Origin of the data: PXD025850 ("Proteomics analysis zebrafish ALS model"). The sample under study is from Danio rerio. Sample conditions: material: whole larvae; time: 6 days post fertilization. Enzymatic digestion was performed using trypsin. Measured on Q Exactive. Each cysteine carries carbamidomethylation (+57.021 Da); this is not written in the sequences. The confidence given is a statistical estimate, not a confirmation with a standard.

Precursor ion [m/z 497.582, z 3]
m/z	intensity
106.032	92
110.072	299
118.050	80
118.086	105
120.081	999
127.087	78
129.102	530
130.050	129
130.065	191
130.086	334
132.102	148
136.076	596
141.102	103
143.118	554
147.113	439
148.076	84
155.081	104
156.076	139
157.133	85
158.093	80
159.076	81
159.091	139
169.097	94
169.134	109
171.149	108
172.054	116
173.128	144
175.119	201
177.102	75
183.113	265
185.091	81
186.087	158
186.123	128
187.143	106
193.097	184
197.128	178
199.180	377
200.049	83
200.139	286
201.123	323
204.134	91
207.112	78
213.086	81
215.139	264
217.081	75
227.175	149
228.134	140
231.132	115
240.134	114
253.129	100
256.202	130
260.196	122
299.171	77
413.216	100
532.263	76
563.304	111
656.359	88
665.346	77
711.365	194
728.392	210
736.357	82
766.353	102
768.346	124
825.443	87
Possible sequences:
#1 NLANVEGTETDSIK, probability 90%
Formula: C61H103N17O26 | Bonds covered: 6 of 13 | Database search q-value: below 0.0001 | Protein: Titin isoform X1 (ttn.1, A0AC58GHJ4) | Organism: Danio rerio | Order not shown by the fragments: N1-L2, V5-E9, T10-S12
Annotated peaks: 147.113 is y1, 260.196 is y2, 563.304 is y5, 228.134 is b2, 299.171 is b3, 413.216 is b4, 129.102 is y1-H2O, 130.086 is y1-NH3, 200.139 is a2